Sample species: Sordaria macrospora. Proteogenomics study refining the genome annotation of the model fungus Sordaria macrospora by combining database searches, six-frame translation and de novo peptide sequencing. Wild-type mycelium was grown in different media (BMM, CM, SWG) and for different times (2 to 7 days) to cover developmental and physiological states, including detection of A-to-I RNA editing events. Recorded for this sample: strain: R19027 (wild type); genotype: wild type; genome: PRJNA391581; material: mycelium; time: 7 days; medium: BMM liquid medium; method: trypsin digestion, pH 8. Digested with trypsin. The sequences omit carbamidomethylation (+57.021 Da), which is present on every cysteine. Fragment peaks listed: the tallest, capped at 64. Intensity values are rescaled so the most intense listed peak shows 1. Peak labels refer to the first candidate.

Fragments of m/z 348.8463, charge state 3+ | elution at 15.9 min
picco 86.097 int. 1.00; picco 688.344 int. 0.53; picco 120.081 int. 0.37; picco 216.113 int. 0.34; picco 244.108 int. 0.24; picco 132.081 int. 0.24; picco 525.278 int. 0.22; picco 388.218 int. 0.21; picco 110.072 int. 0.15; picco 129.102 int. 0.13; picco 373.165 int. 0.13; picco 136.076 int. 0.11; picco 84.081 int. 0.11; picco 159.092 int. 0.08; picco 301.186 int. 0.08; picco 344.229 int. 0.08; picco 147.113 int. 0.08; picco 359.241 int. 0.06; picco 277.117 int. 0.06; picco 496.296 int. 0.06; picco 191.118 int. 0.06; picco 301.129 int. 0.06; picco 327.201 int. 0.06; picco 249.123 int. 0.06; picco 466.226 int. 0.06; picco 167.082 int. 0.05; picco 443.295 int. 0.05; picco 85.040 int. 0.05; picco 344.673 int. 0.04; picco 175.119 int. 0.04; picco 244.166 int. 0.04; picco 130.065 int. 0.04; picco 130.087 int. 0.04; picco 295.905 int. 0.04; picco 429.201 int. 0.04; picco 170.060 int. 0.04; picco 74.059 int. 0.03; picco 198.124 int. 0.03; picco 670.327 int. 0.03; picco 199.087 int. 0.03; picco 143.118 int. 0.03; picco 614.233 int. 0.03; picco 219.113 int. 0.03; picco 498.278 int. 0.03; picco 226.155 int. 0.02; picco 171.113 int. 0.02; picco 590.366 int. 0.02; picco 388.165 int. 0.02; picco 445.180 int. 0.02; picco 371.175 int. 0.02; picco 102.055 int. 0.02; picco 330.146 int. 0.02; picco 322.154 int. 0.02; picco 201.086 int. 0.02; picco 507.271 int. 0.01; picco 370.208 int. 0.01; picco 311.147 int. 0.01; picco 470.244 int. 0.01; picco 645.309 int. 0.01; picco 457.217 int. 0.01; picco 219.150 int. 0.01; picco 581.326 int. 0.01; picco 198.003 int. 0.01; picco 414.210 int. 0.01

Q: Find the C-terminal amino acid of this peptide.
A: That is lysine (K).

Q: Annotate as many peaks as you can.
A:
y1+ 147.113
y1++ 74.059
y2+ 244.166
y3+ 301.186
y4+ 388.218
y5+ 525.278
y6+ 688.344
y6++ 344.673
y8++ 466.226
b2+ 171.113
y1-H2O+ 129.102
y1-NH3+ 130.087
y2-H2O+ 226.155
y4-H2O+ 370.208
y5-H2O+ 507.271
y6-H2O+ 670.327
y7-NH3++ 429.201
y8-H2O++ 457.217
a2+ 143.118
internal GW-CO 216.113
internal GW 244.108
internal YH 301.129
internal YHSG 445.180
K-NH3 immonium 84.081
L/I immonium 86.097
H immonium 110.072
Y immonium 136.076
W immonium 159.092

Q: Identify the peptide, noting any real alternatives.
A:
1. IGWYHSGPK [0.99]

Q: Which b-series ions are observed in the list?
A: b2.